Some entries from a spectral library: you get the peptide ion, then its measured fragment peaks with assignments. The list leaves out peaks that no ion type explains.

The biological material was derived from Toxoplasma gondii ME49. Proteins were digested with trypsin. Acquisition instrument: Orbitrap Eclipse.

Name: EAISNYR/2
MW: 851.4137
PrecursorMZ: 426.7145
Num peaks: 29
84.044 44 E-H2O immonium
86.096 755 L/I immonium
102.055 63 a1
112.087 13 R-NH3 immonium
136.076 48 Y immonium
157.134 39 AI-CO internal
158.093 31 y1-NH3
173.092 155 a2
173.129 30 IS-CO internal
175.119 111 y1
183.077 97 b2-H2O
185.128 15 AI internal
201.087 75 b2
201.124 27 IS internal
202.083 34 SN internal
296.162 22 b3-H2O
321.157 82 y2-NH3
338.183 101 y2
365.145 13 SNY internal
383.193 11 b4-H2O
435.201 48 y3-NH3
452.227 144 y3
521.249 31 y4-H2O
522.232 70 y4-NH3
539.259 999 y4
634.330 19 y5-H2O
635.317 21 y5-NH3
652.342 291 y5
723.380 61 y6
Probability correct: 99%